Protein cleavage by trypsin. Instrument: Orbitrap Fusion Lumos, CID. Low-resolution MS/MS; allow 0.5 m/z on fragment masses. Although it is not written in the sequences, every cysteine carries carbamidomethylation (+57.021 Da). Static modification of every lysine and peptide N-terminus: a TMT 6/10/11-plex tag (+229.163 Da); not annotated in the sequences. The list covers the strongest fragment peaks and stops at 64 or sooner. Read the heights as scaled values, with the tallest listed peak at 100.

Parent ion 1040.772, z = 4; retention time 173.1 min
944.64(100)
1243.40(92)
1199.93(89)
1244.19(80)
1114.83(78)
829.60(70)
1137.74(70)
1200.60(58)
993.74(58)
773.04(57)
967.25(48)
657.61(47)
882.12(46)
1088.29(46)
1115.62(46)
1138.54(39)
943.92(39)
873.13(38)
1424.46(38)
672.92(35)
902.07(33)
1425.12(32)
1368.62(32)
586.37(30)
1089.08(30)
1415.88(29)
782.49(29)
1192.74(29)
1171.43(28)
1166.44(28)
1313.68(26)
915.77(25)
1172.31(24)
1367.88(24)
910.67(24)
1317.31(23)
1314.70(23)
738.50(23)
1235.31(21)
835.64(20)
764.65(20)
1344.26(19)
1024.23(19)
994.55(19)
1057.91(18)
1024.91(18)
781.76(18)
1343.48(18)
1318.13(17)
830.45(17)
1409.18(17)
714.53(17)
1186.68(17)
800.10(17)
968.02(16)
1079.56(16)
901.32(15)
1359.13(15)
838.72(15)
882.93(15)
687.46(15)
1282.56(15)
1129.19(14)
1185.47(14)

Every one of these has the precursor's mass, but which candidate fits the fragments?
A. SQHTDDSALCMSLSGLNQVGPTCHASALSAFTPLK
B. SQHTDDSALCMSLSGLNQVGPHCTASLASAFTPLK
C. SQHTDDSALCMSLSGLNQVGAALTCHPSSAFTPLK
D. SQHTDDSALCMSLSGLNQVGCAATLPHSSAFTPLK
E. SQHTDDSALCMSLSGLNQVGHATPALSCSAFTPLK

D
How many b and y ions does each candidate match? 26 for A, 26 for B, 30 for C, 34 for D and 26 for E.

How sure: firm
Labelled peaks: 586.37 = y3 | 687.46 = y4 | 1079.56 = y8 | 1313.68 = y10 | 657.61 = y10++ | 764.65 = y12++ | 835.64 = y14++ | 915.77 = y15++ | 993.74 = y17++ | 1057.91 = y18++ | 1114.83 = y19++ | 1171.43 = y20++ | 1199.93 = y21++ | 1243.40 = y22++ | 1343.48 = y24++ | 1409.18 = y25++ | 672.92 = b10++ | 738.50 = b11++ | 838.72 = b13++ | 882.12 = b14++ | 910.67 = b15++ | 967.25 = b16++ | 1024.23 = b17++ | 1088.29 = b18++ | 1137.74 = b19++ | 1317.31 = b23++ | 1367.88 = b24++ | 1424.46 = b25++ | 800.10 = y13++ or y21+++ | 1166.44 = b20++ or b9-H2O | 1314.70 = y10 isotope